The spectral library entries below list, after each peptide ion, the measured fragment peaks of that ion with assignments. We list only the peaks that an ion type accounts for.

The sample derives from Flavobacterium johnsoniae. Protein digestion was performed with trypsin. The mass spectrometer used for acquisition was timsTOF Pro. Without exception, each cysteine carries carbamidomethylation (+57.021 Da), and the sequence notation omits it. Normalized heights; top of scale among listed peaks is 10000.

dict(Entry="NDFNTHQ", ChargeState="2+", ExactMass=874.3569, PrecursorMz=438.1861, mz=np.array([284.136, 367.175, 385.182, 481.220, 482.195, 499.228, 628.287, 629.262, 646.291, 761.321]), intensity=np.array([6826, 1666, 4436, 1194, 4436, 7656, 1824, 1577, 1735, 10000]), label=["y2", "y3-H2O", "y3", "y4-H2O", "y4-NH3", "y4", "y5-H2O", "y5-NH3", "y5", "y6"])
Estimated confidence: 99%